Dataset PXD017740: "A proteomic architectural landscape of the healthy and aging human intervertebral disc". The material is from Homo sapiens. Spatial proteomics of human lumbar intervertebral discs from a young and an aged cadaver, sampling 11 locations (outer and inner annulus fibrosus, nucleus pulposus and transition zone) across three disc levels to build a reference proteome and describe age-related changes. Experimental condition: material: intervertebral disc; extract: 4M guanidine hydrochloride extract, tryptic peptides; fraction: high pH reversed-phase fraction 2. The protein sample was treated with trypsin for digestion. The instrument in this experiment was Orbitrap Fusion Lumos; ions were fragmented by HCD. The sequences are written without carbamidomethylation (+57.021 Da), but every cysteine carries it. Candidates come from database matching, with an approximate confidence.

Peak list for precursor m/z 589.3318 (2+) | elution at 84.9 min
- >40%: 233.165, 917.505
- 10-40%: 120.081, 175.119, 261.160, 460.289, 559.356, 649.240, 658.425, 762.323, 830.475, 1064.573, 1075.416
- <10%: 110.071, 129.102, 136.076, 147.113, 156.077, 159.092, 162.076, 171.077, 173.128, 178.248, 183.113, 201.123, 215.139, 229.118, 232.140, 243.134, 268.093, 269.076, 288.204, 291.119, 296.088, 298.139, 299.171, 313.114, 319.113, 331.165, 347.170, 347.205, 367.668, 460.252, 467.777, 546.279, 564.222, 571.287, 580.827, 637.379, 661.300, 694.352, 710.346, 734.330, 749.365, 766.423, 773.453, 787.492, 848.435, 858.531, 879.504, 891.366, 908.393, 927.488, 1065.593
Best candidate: LFSGDVVLTAR, probability 99%
Modified residues: none
Calculated mass: 1176.6503 Da
Precursor mass error: -1.0 ppm
Explained intensity: 52%
Bonds covered: 9 of 10
Protein match: Carbonyl reductase [NADPH] 1 (CBR1, P16152)
Protein's organism: Homo sapiens
Residues the ladder does not order: T9-A10
Peak annotations: [(175.119, "y1"), (347.205, "y3"), (460.289, "y4"), (559.356, "y5"), (658.425, "y6"), (773.453, "y7"), (830.475, "y8"), (917.505, "y9"), (1064.573, "y10"), (261.160, "b2"), (233.165, "a2"), (215.139, "internal-LT"), (120.081, "imm F")]